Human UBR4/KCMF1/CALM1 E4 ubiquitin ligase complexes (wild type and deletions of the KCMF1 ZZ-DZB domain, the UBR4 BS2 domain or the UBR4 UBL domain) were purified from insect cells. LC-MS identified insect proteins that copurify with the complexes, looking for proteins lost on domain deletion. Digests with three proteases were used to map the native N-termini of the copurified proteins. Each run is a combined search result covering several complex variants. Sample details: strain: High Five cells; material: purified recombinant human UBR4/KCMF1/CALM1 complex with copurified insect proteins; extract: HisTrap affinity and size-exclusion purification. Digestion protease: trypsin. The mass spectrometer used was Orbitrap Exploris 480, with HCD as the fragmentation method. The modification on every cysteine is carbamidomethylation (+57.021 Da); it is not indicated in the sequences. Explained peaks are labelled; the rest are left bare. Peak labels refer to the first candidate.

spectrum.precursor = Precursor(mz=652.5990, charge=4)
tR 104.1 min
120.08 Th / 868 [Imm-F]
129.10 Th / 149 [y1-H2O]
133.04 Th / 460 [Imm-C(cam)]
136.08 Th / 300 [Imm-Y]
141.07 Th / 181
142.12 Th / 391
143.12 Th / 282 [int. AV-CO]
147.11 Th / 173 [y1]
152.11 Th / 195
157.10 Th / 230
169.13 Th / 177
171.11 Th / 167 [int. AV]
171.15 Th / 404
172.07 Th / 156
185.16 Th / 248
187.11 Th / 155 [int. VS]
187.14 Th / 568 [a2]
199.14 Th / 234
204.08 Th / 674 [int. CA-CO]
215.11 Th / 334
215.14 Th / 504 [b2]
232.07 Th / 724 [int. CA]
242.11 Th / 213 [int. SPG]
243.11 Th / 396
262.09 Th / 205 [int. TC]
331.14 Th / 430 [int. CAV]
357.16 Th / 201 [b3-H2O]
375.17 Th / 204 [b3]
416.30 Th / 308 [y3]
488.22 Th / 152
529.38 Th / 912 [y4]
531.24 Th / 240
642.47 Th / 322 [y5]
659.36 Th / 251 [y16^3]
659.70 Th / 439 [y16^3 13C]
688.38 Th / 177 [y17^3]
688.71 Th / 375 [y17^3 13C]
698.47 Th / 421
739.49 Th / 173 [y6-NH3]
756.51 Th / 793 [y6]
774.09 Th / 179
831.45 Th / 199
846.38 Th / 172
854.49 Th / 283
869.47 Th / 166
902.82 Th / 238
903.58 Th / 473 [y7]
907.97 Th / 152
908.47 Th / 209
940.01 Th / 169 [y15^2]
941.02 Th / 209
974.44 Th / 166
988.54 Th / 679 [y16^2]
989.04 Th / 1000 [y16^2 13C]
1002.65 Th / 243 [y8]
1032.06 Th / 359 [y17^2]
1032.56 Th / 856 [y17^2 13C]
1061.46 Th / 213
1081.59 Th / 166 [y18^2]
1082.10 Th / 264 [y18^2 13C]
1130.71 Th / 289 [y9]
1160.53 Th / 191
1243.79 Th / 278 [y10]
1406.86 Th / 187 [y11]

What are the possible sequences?
* LTCAVSPGDYHYIQVFNIIIRK, probability 0.99

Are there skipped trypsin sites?
Cleavage did not occur after R21; the total is 1.

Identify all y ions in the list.
y1, y3, y4, y5, y6, y7, y8, y9, y10, y11, y15, y16, y17 and y18.

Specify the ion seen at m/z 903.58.
The identity of the m/z 903.58 peak is y7: the last 7 residues (FNIIIRK), charge 1+.